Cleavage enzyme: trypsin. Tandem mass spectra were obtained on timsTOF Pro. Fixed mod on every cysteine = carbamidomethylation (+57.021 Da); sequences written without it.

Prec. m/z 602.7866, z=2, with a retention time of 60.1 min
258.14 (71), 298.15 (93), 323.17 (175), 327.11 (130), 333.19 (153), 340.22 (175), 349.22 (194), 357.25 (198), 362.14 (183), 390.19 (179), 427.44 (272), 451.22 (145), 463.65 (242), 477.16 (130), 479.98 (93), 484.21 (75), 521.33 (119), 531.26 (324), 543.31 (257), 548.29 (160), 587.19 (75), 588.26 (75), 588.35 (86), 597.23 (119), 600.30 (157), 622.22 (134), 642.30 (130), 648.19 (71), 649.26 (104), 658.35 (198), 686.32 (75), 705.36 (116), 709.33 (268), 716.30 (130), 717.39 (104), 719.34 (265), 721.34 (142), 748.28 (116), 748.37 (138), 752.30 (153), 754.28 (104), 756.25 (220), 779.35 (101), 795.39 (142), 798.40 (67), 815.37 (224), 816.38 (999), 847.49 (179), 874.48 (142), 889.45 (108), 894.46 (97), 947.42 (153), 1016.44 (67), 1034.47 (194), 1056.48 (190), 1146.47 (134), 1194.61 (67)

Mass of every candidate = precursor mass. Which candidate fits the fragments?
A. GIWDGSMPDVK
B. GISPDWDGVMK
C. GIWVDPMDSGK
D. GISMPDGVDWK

D
Totals of matched b and y ions: 1 for A, 3 for B, 1 for C and 6 for D.

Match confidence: confident, 99%
Ion assignments: b_3 (258.14); y_2 (333.19); y_6 (719.34); y_7 (816.38); y_8 (947.42); y_9-H2O (1016.44); y_9 (1034.47)